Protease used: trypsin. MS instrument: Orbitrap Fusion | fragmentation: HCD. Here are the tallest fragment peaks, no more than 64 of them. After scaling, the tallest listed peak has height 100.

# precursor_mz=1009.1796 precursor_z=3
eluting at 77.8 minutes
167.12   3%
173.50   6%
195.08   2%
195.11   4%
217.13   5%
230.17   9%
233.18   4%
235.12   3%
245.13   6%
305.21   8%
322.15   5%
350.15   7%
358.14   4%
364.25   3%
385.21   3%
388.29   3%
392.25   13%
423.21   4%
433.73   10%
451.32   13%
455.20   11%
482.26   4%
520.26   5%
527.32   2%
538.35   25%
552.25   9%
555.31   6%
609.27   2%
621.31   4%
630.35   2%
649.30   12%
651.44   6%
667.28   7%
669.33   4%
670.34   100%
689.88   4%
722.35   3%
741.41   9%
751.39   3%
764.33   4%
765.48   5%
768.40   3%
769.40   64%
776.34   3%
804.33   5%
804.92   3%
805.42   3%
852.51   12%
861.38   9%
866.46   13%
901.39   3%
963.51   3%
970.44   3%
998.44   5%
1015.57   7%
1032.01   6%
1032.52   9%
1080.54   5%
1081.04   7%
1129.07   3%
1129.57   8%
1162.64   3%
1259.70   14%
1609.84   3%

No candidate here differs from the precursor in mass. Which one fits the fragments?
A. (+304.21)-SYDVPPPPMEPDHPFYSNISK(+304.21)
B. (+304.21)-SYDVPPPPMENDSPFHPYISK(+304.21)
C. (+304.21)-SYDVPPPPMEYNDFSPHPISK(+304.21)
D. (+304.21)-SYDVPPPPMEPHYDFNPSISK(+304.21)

A, (+304.21)-SYDVPPPPMEPDHPFYSNISK(+304.21). For the b and y ions, the match counts are 19 for A, 13 for B, 13 for C and 13 for D.

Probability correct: 0.99
Ions assigned: 167.12 (int PP-CO), 195.11 (int PP), 217.13 (int PF-CO), 235.12 (int HP), 245.13 (int PF), 305.21 (tag ion), 350.15 (int PDH), 358.14 (int PME), 364.25 (a1), 392.25 (b1), 423.21 (int PPPM), 451.32 (y1), 455.20 (int PPME), 520.26 (int PPPPM), 527.32 (a2), 538.35 (y2), 552.25 (int PPPME), 555.31 (b2), 609.27 (int PFYSN), 630.35 (y8++), 649.30 (int PPPPME), 651.44 (y3), 667.28 (int PPMEPD), 670.34 (b3), 689.88 (y9-H2O++), 722.35 (int PFYSNI), 741.41 (a4), 751.39 (b4-H2O), 765.48 (y4), 769.40 (b4), 804.92 (y11++), 805.42 (y11++ M+1), 852.51 (y5), 866.46 (b5), 963.51 (b6), 1015.57 (y6), 1032.01 (y15++), 1032.52 (y15++ M+1), 1080.54 (y16++), 1081.04 (y16++ M+1), 1129.07 (y17++), 1129.57 (y17++ M+1), 1162.64 (y7), 1259.70 (y8)